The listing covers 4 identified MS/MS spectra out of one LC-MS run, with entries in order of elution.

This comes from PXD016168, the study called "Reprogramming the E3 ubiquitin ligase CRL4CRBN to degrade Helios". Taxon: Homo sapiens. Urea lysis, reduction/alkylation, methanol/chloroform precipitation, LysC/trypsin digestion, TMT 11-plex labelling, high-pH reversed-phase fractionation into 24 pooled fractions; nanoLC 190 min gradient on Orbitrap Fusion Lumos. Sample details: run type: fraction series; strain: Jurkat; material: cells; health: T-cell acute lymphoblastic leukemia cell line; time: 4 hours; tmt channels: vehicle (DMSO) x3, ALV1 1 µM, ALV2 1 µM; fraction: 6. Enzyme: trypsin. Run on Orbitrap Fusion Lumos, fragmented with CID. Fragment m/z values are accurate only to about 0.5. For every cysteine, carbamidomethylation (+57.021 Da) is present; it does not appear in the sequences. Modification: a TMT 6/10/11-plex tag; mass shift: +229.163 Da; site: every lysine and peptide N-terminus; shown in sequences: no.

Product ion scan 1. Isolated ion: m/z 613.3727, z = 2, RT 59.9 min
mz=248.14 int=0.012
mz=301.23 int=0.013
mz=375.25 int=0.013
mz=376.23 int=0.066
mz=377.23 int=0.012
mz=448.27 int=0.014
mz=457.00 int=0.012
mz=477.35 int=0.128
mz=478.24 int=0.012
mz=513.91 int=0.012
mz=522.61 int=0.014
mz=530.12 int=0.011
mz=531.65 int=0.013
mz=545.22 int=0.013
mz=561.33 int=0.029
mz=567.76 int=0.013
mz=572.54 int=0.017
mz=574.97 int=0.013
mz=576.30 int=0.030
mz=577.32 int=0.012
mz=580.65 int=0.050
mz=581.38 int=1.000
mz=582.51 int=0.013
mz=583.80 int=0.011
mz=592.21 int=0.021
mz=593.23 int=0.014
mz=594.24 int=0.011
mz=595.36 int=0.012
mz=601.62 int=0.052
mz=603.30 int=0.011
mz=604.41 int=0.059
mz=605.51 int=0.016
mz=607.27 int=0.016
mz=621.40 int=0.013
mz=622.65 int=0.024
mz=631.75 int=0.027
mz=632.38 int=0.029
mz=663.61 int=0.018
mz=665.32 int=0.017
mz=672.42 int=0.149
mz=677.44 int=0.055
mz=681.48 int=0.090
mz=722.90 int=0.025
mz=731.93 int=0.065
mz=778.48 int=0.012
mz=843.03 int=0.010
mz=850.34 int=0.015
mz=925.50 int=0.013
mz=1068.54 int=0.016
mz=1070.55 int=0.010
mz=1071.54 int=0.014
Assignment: AFIAAM[+15.9949]K (90%)
Modified residues: oxidation on M6 | Theoretical neutral mass: 1224.7306 Da | Intensity explained: 7%
Fragment annotation:
mz=248.14 int=0.012 "?"
mz=301.23 int=0.013 "?"
mz=375.25 int=0.013 "?"
mz=376.23 int=0.066 "y(1)"
mz=377.23 int=0.012 "y(1)+i"
mz=448.27 int=0.014 "?"
mz=457.00 int=0.012 "?"
mz=477.35 int=0.128 "?"
mz=478.24 int=0.012 "?"
mz=513.91 int=0.012 "?"
mz=522.61 int=0.014 "?"
mz=530.12 int=0.011 "?"
mz=531.65 int=0.013 "?"
mz=545.22 int=0.013 "?"
mz=561.33 int=0.029 "b(3)"
mz=567.76 int=0.013 "?"
mz=572.54 int=0.017 "?"
mz=574.97 int=0.013 "?"
mz=576.30 int=0.030 "y(3)-H2O"
mz=577.32 int=0.012 "?"
mz=580.65 int=0.050 "?"
mz=581.38 int=1.000 "?"
mz=582.51 int=0.013 "?"
mz=583.80 int=0.011 "?"
mz=592.21 int=0.021 "?"
mz=593.23 int=0.014 "?"
mz=594.24 int=0.011 "?"
mz=595.36 int=0.012 "?"
mz=601.62 int=0.052 "?"
mz=603.30 int=0.011 "?"
mz=604.41 int=0.059 "?"
mz=605.51 int=0.016 "?"
mz=607.27 int=0.016 "?"
mz=621.40 int=0.013 "?"
mz=622.65 int=0.024 "?"
mz=631.75 int=0.027 "?"
mz=632.38 int=0.029 "b(4)"
mz=663.61 int=0.018 "?"
mz=665.32 int=0.017 "?"
mz=672.42 int=0.149 "?"
mz=677.44 int=0.055 "?"
mz=681.48 int=0.090 "?"
mz=722.90 int=0.025 "?"
mz=731.93 int=0.065 "?"
mz=778.48 int=0.012 "?"
mz=843.03 int=0.010 "?"
mz=850.34 int=0.015 "?"
mz=925.50 int=0.013 "?"
mz=1068.54 int=0.016 "?"
mz=1070.55 int=0.010 "?"
mz=1071.54 int=0.014 "?"

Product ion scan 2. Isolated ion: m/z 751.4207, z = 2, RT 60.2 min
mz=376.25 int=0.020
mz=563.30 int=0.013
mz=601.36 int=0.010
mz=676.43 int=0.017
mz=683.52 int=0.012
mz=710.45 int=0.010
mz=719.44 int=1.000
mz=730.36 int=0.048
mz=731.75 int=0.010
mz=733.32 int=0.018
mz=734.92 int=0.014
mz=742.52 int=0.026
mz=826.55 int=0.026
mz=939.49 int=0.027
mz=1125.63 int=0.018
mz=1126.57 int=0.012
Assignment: M[+15.9949]SVLASYEK (90%)
Modified residues: oxidation on M1 | Theoretical neutral mass: 1500.8264 Da | Intensity explained: 93%
Fragment annotation:
mz=376.25 int=0.020 "y(1)"
mz=563.30 int=0.013 "b(3)"
mz=601.36 int=0.010 "?"
mz=676.43 int=0.017 "b(4)"
mz=683.52 int=0.012 "?"
mz=710.45 int=0.010 "?"
mz=719.44 int=1.000 "a(5)"
mz=730.36 int=0.048 "b(5)-NH3"
mz=731.75 int=0.010 "?"
mz=733.32 int=0.018 "?"
mz=734.92 int=0.014 "?"
mz=742.52 int=0.026 "prec-H2O(2+)"
mz=826.55 int=0.026 "y(5)"
mz=939.49 int=0.027 "y(6)"
mz=1125.63 int=0.018 "?"
mz=1126.57 int=0.012 "b(8)"

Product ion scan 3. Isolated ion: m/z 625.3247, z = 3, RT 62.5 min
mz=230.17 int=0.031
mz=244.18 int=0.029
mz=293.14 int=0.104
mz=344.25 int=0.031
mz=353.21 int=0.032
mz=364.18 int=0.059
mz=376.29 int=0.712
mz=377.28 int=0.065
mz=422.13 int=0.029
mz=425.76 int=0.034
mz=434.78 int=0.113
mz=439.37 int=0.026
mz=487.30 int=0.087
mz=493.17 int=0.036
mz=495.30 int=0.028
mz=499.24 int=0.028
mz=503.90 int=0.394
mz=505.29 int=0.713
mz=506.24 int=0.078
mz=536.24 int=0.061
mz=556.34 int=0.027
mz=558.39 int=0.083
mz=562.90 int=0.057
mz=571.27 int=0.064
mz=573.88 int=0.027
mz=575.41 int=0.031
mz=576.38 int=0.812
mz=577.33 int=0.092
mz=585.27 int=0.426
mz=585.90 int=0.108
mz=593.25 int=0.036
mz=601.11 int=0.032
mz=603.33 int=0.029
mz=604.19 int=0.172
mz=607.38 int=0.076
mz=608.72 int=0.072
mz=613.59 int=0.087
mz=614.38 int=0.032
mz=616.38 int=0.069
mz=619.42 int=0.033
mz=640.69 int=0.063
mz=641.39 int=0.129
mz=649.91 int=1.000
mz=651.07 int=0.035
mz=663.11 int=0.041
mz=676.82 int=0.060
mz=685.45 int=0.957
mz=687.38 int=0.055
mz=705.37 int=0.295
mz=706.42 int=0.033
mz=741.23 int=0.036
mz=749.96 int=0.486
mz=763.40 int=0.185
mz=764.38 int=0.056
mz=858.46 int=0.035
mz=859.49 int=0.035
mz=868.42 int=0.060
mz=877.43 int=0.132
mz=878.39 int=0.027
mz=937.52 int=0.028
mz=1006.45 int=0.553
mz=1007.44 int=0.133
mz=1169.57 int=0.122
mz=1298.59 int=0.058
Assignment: QEYLNEYEAEK (99%)
Modified residues: only the fixed ones | Theoretical neutral mass: 1872.9511 Da | Intensity explained: 84%
Fragment annotation:
mz=230.17 int=0.031 "?"
mz=244.18 int=0.029 "?"
mz=293.14 int=0.104 "?"
mz=344.25 int=0.031 "?"
mz=353.21 int=0.032 "y(4)(2+)"
mz=364.18 int=0.059 "?"
mz=376.29 int=0.712 "y(1)"
mz=377.28 int=0.065 "y(1)+i"
mz=422.13 int=0.029 "?"
mz=425.76 int=0.034 "y(5)-H2O(2+)"
mz=434.78 int=0.113 "y(5)(2+)"
mz=439.37 int=0.026 "b(5)(2+)"
mz=487.30 int=0.087 "b(2)"
mz=493.17 int=0.036 "?"
mz=495.30 int=0.028 "?"
mz=499.24 int=0.028 "y(6)(2+)"
mz=503.90 int=0.394 "b(6)(2+)"
mz=505.29 int=0.713 "y(2)"
mz=506.24 int=0.078 "y(2)+i"
mz=536.24 int=0.061 "?"
mz=556.34 int=0.027 "y(7)(2+)"
mz=558.39 int=0.083 "y(3)-H2O"
mz=562.90 int=0.057 "?"
mz=571.27 int=0.064 "?"
mz=573.88 int=0.027 "?"
mz=575.41 int=0.031 "?"
mz=576.38 int=0.812 "y(3)"
mz=577.33 int=0.092 "y(3)+i"
mz=585.27 int=0.426 "b(7)(2+)"
mz=585.90 int=0.108 "?"
mz=593.25 int=0.036 "?"
mz=601.11 int=0.032 "?"
mz=603.33 int=0.029 "?"
mz=604.19 int=0.172 "y(8)-NH3(2+) or y(8)-H2O(2+)"
mz=607.38 int=0.076 "?"
mz=608.72 int=0.072 "?"
mz=613.59 int=0.087 "?"
mz=614.38 int=0.032 "?"
mz=616.38 int=0.069 "?"
mz=619.42 int=0.033 "?"
mz=640.69 int=0.063 "?"
mz=641.39 int=0.129 "?"
mz=649.91 int=1.000 "b(8)(2+)"
mz=651.07 int=0.035 "?"
mz=663.11 int=0.041 "?"
mz=676.82 int=0.060 "?"
mz=685.45 int=0.957 "b(9)(2+)"
mz=687.38 int=0.055 "y(4)-H2O"
mz=705.37 int=0.295 "y(4)"
mz=706.42 int=0.033 "y(4)+i"
mz=741.23 int=0.036 "?"
mz=749.96 int=0.486 "b(10)(2+)"
mz=763.40 int=0.185 "b(4)"
mz=764.38 int=0.056 "b(4)+i"
mz=858.46 int=0.035 "?"
mz=859.49 int=0.035 "b(5)-H2O"
mz=868.42 int=0.060 "y(5)"
mz=877.43 int=0.132 "b(5)"
mz=878.39 int=0.027 "b(5)+i"
mz=937.52 int=0.028 "?"
mz=1006.45 int=0.553 "b(6)"
mz=1007.44 int=0.133 "b(6)+i"
mz=1169.57 int=0.122 "b(7)"
mz=1298.59 int=0.058 "b(8)"

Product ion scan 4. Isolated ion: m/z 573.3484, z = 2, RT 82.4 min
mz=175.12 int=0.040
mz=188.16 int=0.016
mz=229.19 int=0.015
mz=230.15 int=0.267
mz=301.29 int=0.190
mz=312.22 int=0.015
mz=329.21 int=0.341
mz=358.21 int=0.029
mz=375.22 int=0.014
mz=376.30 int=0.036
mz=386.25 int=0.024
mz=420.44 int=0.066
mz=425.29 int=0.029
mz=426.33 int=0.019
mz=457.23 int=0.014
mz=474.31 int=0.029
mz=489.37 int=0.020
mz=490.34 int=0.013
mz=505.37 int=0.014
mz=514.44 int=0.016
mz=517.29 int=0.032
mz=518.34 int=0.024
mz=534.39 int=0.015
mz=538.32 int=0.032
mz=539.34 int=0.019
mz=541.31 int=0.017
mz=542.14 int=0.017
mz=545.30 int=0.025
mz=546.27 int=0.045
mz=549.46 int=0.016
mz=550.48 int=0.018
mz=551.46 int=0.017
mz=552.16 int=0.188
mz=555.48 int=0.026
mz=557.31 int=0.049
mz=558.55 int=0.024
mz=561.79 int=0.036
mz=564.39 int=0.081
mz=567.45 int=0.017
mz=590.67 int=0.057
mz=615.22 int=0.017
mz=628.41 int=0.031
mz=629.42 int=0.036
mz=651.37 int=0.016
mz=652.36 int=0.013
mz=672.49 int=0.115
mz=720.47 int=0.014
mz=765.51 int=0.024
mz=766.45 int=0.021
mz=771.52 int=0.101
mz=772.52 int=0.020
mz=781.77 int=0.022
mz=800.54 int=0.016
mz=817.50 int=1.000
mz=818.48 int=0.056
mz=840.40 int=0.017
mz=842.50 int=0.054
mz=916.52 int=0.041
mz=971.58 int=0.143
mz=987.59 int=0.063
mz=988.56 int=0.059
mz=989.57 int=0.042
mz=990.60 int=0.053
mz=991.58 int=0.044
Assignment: VPFVVAER (99%)
Modified residues: only the fixed ones | Theoretical neutral mass: 1144.6807 Da | Intensity explained: 56%
Fragment annotation:
mz=175.12 int=0.040 "y(1)"
mz=188.16 int=0.016 "?"
mz=229.19 int=0.015 "?"
mz=230.15 int=0.267 "?"
mz=301.29 int=0.190 "a(1)"
mz=312.22 int=0.015 "?"
mz=329.21 int=0.341 "b(1)"
mz=358.21 int=0.029 "y(3)-NH3"
mz=375.22 int=0.014 "y(3)"
mz=376.30 int=0.036 "?"
mz=386.25 int=0.024 "?"
mz=420.44 int=0.066 "?"
mz=425.29 int=0.029 "?"
mz=426.33 int=0.019 "?"
mz=457.23 int=0.014 "?"
mz=474.31 int=0.029 "y(4)"
mz=489.37 int=0.020 "?"
mz=490.34 int=0.013 "?"
mz=505.37 int=0.014 "?"
mz=514.44 int=0.016 "?"
mz=517.29 int=0.032 "?"
mz=518.34 int=0.024 "?"
mz=534.39 int=0.015 "?"
mz=538.32 int=0.032 "?"
mz=539.34 int=0.019 "?"
mz=541.31 int=0.017 "?"
mz=542.14 int=0.017 "?"
mz=545.30 int=0.025 "a(3)"
mz=546.27 int=0.045 "?"
mz=549.46 int=0.016 "?"
mz=550.48 int=0.018 "?"
mz=551.46 int=0.017 "?"
mz=552.16 int=0.188 "?"
mz=555.48 int=0.026 "?"
mz=557.31 int=0.049 "?"
mz=558.55 int=0.024 "?"
mz=561.79 int=0.036 "?"
mz=564.39 int=0.081 "prec-H2O(2+)"
mz=567.45 int=0.017 "?"
mz=590.67 int=0.057 "?"
mz=615.22 int=0.017 "?"
mz=628.41 int=0.031 "?"
mz=629.42 int=0.036 "?"
mz=651.37 int=0.016 "?"
mz=652.36 int=0.013 "?"
mz=672.49 int=0.115 "b(4)"
mz=720.47 int=0.014 "?"
mz=765.51 int=0.024 "?"
mz=766.45 int=0.021 "?"
mz=771.52 int=0.101 "b(5)"
mz=772.52 int=0.020 "b(5)+i"
mz=781.77 int=0.022 "?"
mz=800.54 int=0.016 "?"
mz=817.50 int=1.000 "y(7)"
mz=818.48 int=0.056 "y(7)+i"
mz=840.40 int=0.017 "?"
mz=842.50 int=0.054 "b(6)"
mz=916.52 int=0.041 "?"
mz=971.58 int=0.143 "b(7)"
mz=987.59 int=0.063 "?"
mz=988.56 int=0.059 "?"
mz=989.57 int=0.042 "?"
mz=990.60 int=0.053 "?"
mz=991.58 int=0.044 "?"